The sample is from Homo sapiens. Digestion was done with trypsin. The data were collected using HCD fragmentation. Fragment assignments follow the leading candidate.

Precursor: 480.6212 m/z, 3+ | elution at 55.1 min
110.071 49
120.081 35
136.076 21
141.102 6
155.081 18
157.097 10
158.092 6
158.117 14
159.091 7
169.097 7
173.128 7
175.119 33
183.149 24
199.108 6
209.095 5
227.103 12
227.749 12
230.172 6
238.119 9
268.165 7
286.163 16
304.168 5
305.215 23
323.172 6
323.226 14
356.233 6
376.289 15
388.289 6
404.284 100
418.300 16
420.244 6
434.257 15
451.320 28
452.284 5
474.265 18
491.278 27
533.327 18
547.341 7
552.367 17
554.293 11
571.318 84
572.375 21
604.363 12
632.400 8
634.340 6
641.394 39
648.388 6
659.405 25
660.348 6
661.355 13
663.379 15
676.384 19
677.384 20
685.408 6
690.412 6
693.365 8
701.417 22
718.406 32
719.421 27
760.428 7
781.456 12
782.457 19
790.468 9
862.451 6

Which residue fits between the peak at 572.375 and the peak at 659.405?
The step is 87.030; serine (S) has residue mass 87.032 and matches it.

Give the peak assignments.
{"y1 +R": 175.12, "y4 +GLE": 474.27, "y5 +P": 571.32, "y5 2+": 286.16, "y7 +PL": 781.46, "b1 +[TMTpro]-V": 404.28, "b3 +PA": 572.38, "b4 +S": 659.41, "y1-NH3": 158.09, "y5-NH3": 554.29, "b4-H2O": 641.39, "a1": 376.29, "internal LPG": 268.17, "cleaved tag": 305.22}

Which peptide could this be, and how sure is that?
[TMTpro]-VPASPLPGLER
Conf.: firm, 99%
Runners-up: none in contention

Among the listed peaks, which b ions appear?
b1, b3 and b4.

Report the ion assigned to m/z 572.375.
Ion: b3. m/z: 572.375. Corresponds to the first 3 residues (VPA), charge 1+.